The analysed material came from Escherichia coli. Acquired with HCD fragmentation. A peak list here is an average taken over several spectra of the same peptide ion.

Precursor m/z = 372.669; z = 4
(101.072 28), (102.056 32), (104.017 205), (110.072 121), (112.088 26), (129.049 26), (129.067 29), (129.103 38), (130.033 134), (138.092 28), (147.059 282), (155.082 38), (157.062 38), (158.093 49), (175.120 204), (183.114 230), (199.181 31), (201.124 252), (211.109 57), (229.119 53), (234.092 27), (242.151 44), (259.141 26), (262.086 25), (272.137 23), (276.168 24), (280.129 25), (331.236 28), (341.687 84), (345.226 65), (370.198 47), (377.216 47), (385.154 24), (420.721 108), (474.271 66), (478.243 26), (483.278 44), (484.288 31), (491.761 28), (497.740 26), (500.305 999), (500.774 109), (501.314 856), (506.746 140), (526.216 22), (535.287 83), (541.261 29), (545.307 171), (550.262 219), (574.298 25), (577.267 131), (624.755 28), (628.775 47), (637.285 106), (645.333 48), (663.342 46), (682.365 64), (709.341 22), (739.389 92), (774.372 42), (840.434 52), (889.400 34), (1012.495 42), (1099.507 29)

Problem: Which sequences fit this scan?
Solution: EVC[Carbamidomethyl]SGDTGHAEAVR
Estimated probability: 0.99

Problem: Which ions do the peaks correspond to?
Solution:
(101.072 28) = none, (102.056 32) = a1, (104.017 205) = none, (110.072 121) = imm H, (112.088 26) = imm R-NH3, (129.049 26) = none, (129.067 29) = none, (129.103 38) = none, (130.033 134) = none, (138.092 28) = none, (147.059 282) = none, (155.082 38) = none, (157.062 38) = none, (158.093 49) = y1-NH3, (175.120 204) = y1, (183.114 230) = none, (199.181 31) = none, (201.124 252) = a2, (211.109 57) = b2-H2O, (229.119 53) = b2, (234.092 27) = none, (242.151 44) = none, (259.141 26) = none, (262.086 25) = none, (272.137 23) = none, (276.168 24) = none, (280.129 25) = none, (331.236 28) = none, (341.687 84) = y6++, (345.226 65) = y3, (370.198 47) = y7++, (377.216 47) = none, (385.154 24) = none, (420.721 108) = y8++, (474.271 66) = y4, (478.243 26) = none, (483.278 44) = none, (484.288 31) = none, (491.761 28) = none, (497.740 26) = y10-H2O++, (500.305 999) = none, (500.774 109) = none, (501.314 856) = none, (506.746 140) = y10++, (526.216 22) = none, (535.287 83) = none, (541.261 29) = y11-H2O++, (545.307 171) = y5, (550.262 219) = y11++, (574.298 25) = none, (577.267 131) = none, (624.755 28) = none, (628.775 47) = none, (637.285 106) = none, (645.333 48) = none, (663.342 46) = none, (682.365 64) = y6, (709.341 22) = none, (739.389 92) = y7, (774.372 42) = none, (840.434 52) = y8, (889.400 34) = none, (1012.495 42) = none, (1099.507 29) = y11

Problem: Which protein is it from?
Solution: Peptide methionine sulfoxide reductase MsrA (msrA, P0A744), residues 85 to 98.